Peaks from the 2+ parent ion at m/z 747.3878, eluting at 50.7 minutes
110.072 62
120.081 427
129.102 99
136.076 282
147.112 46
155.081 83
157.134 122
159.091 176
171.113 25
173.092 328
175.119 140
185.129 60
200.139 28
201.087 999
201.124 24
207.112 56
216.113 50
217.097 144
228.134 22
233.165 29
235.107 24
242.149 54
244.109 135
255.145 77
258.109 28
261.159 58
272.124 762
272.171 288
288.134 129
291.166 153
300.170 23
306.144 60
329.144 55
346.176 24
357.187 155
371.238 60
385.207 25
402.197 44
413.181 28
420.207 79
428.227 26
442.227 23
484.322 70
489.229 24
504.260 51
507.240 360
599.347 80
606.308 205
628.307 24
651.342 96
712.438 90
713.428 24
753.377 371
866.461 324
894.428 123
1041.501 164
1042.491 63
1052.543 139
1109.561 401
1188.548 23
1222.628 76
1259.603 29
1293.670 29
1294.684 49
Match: AEALGWLFVSEGSK, 0.65 / AEALGWIFVSEGSK, 0.35
Leucine and isoleucine cannot be told apart here.
Matched peaks (best match): 147.112 [y1], 291.166 [y3], 420.207 [y4], 507.240 [y5], 606.308 [y6], 753.377 [y7], 866.461 [y8], 1052.543 [y9], 1109.561 [y10], 1293.670 [y12], 201.087 [b2], 272.124 [b3], 385.207 [b4], 442.227 [b5], 628.307 [b6], 129.102 [y1-H2O], 402.197 [y4-H2O], 489.229 [y5-H2O], 173.092 [a2], 157.134 [AL-CO internal], 171.113 [LG internal], 185.129 [AL internal], 216.113 [GW-CO internal], 233.165 [LF-CO internal], 242.149 [ALG internal], 244.109 [GW internal], 261.159 [LF internal], 300.170 [WL internal], 428.227 [ALGW internal], 504.260 [GWLF internal], 120.081 [Imm-F], 159.091 [Imm-W]

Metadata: Enzyme: trypsin. MS instrument: Q Exactive.